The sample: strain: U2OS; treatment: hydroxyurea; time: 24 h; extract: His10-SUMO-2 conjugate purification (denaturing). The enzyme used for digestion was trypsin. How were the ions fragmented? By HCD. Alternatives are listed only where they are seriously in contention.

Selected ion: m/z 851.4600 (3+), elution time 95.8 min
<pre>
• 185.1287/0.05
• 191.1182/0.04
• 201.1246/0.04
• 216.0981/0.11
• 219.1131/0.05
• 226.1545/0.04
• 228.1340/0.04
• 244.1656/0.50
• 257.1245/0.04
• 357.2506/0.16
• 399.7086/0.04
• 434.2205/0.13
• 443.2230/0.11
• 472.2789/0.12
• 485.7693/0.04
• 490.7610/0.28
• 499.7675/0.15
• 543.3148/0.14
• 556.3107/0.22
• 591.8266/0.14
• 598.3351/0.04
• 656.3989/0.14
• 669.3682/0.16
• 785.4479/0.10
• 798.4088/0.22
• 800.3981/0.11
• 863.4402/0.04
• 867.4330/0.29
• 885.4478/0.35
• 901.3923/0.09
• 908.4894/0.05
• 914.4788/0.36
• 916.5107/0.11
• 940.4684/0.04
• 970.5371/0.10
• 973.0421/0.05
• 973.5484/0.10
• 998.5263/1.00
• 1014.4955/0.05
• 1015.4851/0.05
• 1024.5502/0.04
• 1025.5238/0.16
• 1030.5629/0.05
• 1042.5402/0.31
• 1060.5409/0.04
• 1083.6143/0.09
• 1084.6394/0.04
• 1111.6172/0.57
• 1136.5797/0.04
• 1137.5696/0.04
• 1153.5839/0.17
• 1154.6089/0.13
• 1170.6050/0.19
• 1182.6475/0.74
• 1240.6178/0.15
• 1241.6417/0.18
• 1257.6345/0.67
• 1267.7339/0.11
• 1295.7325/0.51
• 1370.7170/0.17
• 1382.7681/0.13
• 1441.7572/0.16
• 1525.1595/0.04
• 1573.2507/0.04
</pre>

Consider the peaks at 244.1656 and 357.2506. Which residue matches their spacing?
Here the gap is 113.0850, a match for leucine or isoleucine (L/I) with its residue mass of 113.0841.

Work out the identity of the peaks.
m/z 244.17: y2 +PK
m/z 357.25: y3 +L
m/z 472.28: y4 +D
m/z 543.31: y5 +A
m/z 656.40: y6 +L
m/z 785.45: y7 +E
m/z 914.48: y8 +E
m/z 1042.54: y9 +Q
m/z 1170.61: y10 +Q
m/z 1257.63: y11 +S
m/z 1370.72: y12 +L
m/z 1441.76: y13 +A
m/z 598.34: b5
m/z 669.37: b6 +A
m/z 798.41: b7 +E
m/z 399.71: b7^2
m/z 885.45: b8 +S
m/z 443.22: b8^2
m/z 998.53: b9 +L
m/z 499.77: b9^2
m/z 1111.62: b10 +L
m/z 556.31: b10^2
m/z 1182.65: b11 +A
m/z 591.83: b11^2
m/z 1295.73: b12 +L
m/z 1382.77: b13 +S
m/z 226.15: y2-H2O
m/z 1025.52: y9-NH3
m/z 1153.58: y10-NH3
m/z 1240.62: y11-NH3
m/z 867.43: b8-H2O
m/z 434.22: b8-H2O^2
m/z 490.76: b9-H2O^2
m/z 940.47: b17-NH3^2
m/z 970.54: a9
m/z 1083.61: a10
m/z 1267.73: a12
m/z 185.13: internal LA
m/z 201.12: internal SL
m/z 216.10: internal SQ
m/z 257.12: internal QQ

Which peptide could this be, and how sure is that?
[+42.0106]-TANRLAESLLALSQQEELADLPK
Match confidence: almost certain, 99%

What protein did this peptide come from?
U3 small nucleolar RNA-associated protein 14 homolog A (UTP14A, Q9BVJ6), residues 2 to 24.

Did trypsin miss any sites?
Missed cleavages: 1; C-terminal to R4.

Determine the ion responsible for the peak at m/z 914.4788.
m/z: 914.4788 | Ion: y8 | Description: the last 8 residues (EELADLPK), charge 1+